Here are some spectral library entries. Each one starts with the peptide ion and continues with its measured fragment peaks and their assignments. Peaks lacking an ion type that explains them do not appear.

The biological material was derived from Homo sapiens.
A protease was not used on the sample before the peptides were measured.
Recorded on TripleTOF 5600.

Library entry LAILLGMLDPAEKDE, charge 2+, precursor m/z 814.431
298.21	100	b3
391.18	18	y3
411.29	24	b4
413.16	18	int(DPAE)
520.23	20	y4
688.32	69	y6
732.40	15	b14-NH3²⁺
916.41	17	y8
1104.49	83	y10
1217.56	24	y11
Confidence: firm

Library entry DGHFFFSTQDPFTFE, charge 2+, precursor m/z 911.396
110.07	50	H immonium
310.12	100	b3
457.18	68	b4
604.25	83	b5
640.30	39	y5
751.31	40	b6
838.37	27	b7
1067.44	36	b9
1182.49	97	b10
1426.58	24	b12
Confidence: firm

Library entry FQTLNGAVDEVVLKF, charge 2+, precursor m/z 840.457
120.08	92	F immonium
259.11	60	b2-NH3
276.14	100	b2
285.16	19	int(LNG)
294.18	63	y2
344.14	44	int(VDE)
359.17	77	b3-H2O
377.18	53	b3
407.26	24	y3
587.30	30	y11-NH3²⁺
831.46	24	parent-H2O²⁺
948.53	46	y8
1076.61	69	y10
1173.62	25	y11-NH3
1190.65	89	y11
1255.65	23	b12-H2O
1303.73	41	y12
1386.79	33	y13-H2O
Confidence: firm

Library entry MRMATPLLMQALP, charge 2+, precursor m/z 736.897
104.05	32	M immonium
211.14	23	y2-H2O
271.12	17	b2-NH3
457.76	27	b8²⁺
591.28	18	b5
622.83	45	b11²⁺
773.41	38	a7
801.41	39	b7
886.50	37	a8
914.49	100	b8
1045.54	27	b9
1173.59	14	b10
1216.64	31	a11
1244.64	29	b11
Confidence: firm